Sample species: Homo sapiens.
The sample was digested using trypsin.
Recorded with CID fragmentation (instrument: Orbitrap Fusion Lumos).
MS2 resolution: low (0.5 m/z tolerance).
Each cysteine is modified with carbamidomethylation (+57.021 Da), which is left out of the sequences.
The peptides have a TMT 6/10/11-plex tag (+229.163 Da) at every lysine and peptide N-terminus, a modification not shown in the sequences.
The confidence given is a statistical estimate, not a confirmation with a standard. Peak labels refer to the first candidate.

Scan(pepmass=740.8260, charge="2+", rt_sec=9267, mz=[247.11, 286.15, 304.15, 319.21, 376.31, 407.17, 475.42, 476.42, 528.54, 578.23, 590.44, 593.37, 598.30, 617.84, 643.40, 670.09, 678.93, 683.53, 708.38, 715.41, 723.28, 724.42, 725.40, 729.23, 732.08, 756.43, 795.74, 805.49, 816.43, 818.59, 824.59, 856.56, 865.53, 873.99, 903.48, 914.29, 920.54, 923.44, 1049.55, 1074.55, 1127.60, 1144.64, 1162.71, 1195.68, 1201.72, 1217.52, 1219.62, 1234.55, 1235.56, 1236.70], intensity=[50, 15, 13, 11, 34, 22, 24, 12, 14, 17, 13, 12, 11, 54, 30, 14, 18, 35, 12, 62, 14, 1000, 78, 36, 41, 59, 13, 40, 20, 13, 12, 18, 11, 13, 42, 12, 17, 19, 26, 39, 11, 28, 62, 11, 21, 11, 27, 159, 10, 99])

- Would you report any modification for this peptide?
  No modification to report.

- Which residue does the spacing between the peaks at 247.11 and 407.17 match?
  Between the peaks lies a gap of 160.06, matching cysteine (C) with carbamidomethylation, for which the residue mass is 160.03.

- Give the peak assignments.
  247.11: y2 +PM
407.17: y3 +C
756.43: b4
903.48: b5 +F
1074.55: b7 +GN
1234.55: b8 +C
732.08: parent-H2O^2+
1235.56: b8 isotope

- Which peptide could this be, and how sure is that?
  FSEYFGNCPM (99%)

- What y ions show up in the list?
  y2 and y3.

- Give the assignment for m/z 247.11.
  The signal at m/z 247.11 corresponds to y2, namely the last 2 residues (PM), charge 1+.